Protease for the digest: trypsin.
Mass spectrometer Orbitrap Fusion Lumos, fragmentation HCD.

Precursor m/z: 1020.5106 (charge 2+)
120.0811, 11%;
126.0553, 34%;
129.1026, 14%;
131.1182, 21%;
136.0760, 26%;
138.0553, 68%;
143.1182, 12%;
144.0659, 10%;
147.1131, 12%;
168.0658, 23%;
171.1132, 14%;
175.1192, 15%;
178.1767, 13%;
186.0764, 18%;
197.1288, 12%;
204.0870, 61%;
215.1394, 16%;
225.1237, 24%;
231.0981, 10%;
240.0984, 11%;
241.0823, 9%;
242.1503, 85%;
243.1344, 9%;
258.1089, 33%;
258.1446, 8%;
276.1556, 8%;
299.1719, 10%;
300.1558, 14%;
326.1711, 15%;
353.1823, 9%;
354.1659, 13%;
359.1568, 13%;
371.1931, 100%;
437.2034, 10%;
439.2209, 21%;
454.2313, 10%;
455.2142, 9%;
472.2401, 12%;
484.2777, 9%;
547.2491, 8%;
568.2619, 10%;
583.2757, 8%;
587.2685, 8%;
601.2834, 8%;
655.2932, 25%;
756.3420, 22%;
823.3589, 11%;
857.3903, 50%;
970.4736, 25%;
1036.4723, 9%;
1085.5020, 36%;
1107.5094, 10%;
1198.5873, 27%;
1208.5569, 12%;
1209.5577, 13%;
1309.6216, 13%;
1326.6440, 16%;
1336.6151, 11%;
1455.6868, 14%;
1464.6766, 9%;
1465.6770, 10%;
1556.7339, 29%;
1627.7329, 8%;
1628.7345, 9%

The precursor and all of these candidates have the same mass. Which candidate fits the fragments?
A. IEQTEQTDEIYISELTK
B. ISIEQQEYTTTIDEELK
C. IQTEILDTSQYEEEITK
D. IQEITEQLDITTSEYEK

It is D, IQEITEQLDITTSEYEK.

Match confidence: 99%
Annotation:
mz,ion
371.1931,b3
242.1503,b2
857.3903,y7
1085.5020,y9
258.1089,internal-QE
1556.7339,y13
1198.5873,y10
136.0760,imm(Y)
970.4736,y8
655.2932,y5
225.1237,b2-NH3
756.3420,y6
439.2209,y3
1326.6440,y11
215.1394,internal-IT
1455.6868,y12
129.1026,y1-H2O
1309.6216,y11-NH3
359.1568,internal-TEQ
354.1659,b3-NH3
197.1288,internal-IT-H2O
147.1131,y1
472.2401,internal-QEIT
240.0984,internal-QE-H2O
568.2619,y4
231.0981,internal-TE
353.1823,b3-H2O
243.1344,internal-EI
484.2777,b4
258.1446,y2-H2O
276.1556,y2